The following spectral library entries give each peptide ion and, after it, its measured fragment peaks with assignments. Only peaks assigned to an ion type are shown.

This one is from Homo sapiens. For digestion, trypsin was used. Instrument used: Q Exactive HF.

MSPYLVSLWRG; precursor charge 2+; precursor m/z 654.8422
618.336, 100% = y5
717.403, 92% = y6
830.493, 88% = y7
233.128, 84% = internal PY-CO
261.123, 63% = internal PY
993.550, 53% = y8
1090.595, 35% = y9
136.076, 17% = immonium Y
191.085, 13% = a2
374.208, 13% = internal PYL
531.304, 11% = y4
219.080, 10% = b2
Assignment confidence: 99%

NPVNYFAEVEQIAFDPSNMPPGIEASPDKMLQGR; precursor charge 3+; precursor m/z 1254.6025
798.416, 100% = y15++
311.171, 45% = b3
1013.007, 34% = y19++
1595.828, 32% = y15
294.144, 31% = b3-NH3
732.416, 21% = y6
212.104, 20% = b2
571.250, 17% = b5-NH3
1498.749, 15% = y14
293.160, 14% = b3-H2O
588.275, 14% = b5
425.211, 14% = b4
408.188, 14% = b4-NH3
944.491, 14% = y8
1231.599, 14% = y11
749.885, 13% = y14++
299.134, 11% = internal PSN
2024.973, 6% = y19
430.173, 6% = internal PSNM
1102.570, 6% = y10
252.134, 6% = internal PPG
414.163, 5% = internal DPSN
935.420, 5% = b8
789.358, 5% = b7-NH3
184.109, 5% = a2
232.141, 5% = y2
1032.524, 4% = y9 13C
735.348, 4% = b6
1031.513, 4% = y9
1034.486, 4% = b9
474.231, 4% = internal PVNY
185.092, 4% = internal PS
195.076, 4% = b2-NH3
447.223, 4% = internal FAEV
1291.611, 4% = b11
360.198, 3% = y3
281.125, 3% = internal PSN-H2O
258.109, 3% = internal EQ
560.281, 3% = a5
473.286, 3% = y4
Assignment confidence: 99%

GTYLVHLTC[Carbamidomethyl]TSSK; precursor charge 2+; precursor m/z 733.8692
136.076, 100% = immonium Y
304.129, 86% = b3-H2O
933.448, 78% = y8
322.140, 53% = b3
796.391, 51% = y7
683.308, 49% = y6
435.225, 42% = b4
1032.513, 23% = y9
582.252, 20% = y5
147.113, 17% = y1
234.146, 16% = y2
129.102, 16% = y1-H2O
321.175, 15% = y3
516.762, 12% = y9++
467.229, 11% = y8++
110.072, 10% = immonium H
Assignment confidence: 99%

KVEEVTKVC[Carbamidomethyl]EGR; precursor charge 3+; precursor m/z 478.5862
620.284, 100% = y5
521.213, 91% = y4
849.422, 56% = y7
748.377, 39% = y6
594.786, 38% = y10-H2O++
232.140, 36% = y2
175.119, 34% = y1
603.793, 33% = y10++
211.144, 31% = b2-NH3
358.158, 28% = internal VEE
472.910, 15% = prec-NH3+++
948.484, 12% = y8
374.692, 10% = y6++
539.273, 10% = y9++
425.219, 10% = y7++
102.055, 10% = immonium E
653.325, 10% = y11++
1077.531, 9% = y9
361.183, 9% = y3
158.092, 8% = y1-NH3
474.750, 7% = y8++
329.216, 7% = a3
Assignment confidence: 99%